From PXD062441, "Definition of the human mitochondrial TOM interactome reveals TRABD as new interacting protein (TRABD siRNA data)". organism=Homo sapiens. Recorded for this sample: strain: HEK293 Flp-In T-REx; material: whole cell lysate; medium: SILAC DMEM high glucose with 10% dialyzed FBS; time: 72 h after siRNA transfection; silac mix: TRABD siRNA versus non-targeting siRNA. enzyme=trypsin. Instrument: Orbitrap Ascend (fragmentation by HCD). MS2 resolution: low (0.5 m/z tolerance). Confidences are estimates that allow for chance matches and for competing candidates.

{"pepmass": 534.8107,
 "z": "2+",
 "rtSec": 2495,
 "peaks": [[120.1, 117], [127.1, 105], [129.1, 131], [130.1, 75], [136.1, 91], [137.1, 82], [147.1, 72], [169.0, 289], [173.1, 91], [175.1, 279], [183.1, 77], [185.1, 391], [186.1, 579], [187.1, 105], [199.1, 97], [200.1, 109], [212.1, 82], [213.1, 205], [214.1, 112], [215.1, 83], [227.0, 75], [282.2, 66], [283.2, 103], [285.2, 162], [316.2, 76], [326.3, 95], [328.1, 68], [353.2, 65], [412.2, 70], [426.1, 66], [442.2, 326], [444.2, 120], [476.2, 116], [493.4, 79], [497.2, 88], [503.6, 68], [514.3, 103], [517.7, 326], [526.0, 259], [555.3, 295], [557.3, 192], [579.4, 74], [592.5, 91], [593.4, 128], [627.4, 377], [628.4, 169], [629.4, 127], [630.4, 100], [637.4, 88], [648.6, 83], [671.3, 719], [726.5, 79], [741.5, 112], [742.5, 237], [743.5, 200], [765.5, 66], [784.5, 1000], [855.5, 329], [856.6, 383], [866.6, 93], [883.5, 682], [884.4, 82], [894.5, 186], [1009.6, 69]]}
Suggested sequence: (+57.02)-RLDLPIER
Conf.: 0.70
Other possibilities: something unlisted (prob. 0.30)
Ions assigned:
| m/z | ion |
|---|---|
| 175.1 | y1 |
| 186.1 | a1 |
| 214.1 | b1 |
| 442.2 | b3 |
| 497.2 | y4-NH3 |
| 514.3 | y4 |
| 526.0 | precursor-H2O++ |
| 555.3 | b4 |
| 627.4 | y5 |
| 628.4 | y5 M+1 |
| 742.5 | y6 |
| 765.5 | b6 |
| 855.5 | y7 |
| 894.5 | b7 |